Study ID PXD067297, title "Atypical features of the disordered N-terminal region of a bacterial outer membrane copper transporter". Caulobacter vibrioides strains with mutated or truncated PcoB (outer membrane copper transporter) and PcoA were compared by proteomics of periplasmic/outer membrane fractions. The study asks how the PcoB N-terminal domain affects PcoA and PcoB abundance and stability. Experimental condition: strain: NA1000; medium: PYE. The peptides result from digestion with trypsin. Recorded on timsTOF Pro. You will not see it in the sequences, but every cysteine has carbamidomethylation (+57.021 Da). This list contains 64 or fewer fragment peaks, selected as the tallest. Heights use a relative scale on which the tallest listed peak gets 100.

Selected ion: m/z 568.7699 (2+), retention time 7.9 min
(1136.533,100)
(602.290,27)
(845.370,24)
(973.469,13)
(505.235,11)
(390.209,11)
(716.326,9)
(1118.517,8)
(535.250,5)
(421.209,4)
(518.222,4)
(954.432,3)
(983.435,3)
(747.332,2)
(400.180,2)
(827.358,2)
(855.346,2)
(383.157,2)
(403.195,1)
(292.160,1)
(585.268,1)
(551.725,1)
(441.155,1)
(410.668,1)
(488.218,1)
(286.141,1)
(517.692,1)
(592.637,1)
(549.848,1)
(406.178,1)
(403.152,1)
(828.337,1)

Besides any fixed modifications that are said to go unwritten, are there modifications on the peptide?
Yes, list deamidation on N6.

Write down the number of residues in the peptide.
A total of 10 residues.

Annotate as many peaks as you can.
y4 (390.209), y5 +N[Deamidated] (505.235), y6 +P (602.290), y7 +N (716.326), y8 +E (845.370), y9 +K (973.469), b2 +YK (292.160), b3 +E (421.209), b4 +N (535.250), b6 +PN[Deamidated] (747.332), y5-NH3 (488.218), y6-NH3 (585.268), y8-H2O (827.358), y8-NH3 (828.337), b3-H2O (403.195), b4-NH3 (518.222), precursor (1136.533)

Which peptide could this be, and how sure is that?
YKENPN[Deamidated]GSAR (confidence 99%)